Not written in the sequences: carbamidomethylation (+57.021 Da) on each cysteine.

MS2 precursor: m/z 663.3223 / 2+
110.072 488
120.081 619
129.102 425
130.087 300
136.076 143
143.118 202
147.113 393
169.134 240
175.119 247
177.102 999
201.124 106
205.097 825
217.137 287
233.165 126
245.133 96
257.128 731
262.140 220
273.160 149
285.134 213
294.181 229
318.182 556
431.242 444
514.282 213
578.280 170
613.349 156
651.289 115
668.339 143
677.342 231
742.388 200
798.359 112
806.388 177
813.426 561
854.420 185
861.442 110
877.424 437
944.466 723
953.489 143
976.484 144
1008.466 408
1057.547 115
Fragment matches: a2 = 177.10 | b2 = 205.10 | y8-CH4SO = 944.47 | imm F = 120.08 | y7-CH4SO = 813.43 | b3 = 318.18 | imm H = 110.07 | y3 = 431.24 | y7 = 877.42 | y1-H2O = 129.10 | y8 = 1008.47 | y1 = 147.11 | y1-NH3 = 130.09 | internal IM-CO = 217.14 | y5 = 677.34 | y2 = 294.18 | internal HF = 285.13 | y6-CH4SO = 742.39 | y6 = 806.39 | y4 = 578.28 | y5-CH4SO = 613.35 | y9-CH4SO = 1057.55 | internal IM = 245.13
ID: GFIMAEVM(ox)HFK
Est. probability: 0.99
PTMs: oxidation on M8
Elemental formula: C61H92N14O15S2
Theoretical neutral mass: 1324.6308 Da
Error: -0.6 ppm
Intensity explained: 73%
Bond coverage: 9 of 10
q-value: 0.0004
Measured neutral mass: 1324.630 Da
Order taken from the database: G1-F2

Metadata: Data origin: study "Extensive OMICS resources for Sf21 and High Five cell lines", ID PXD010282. Species in the dataset: Spodoptera frugiperda and Trichoplusia ni. Experimental condition: strain: Sf21; material: cells; extract: tryptic peptides, high pH reversed-phase prefractionated; method: MaxQuant Andromeda peak list, HCD FTMS. Proteins were digested with trypsin. Fragments with a clear isotope pattern were recalculated as singly charged ions.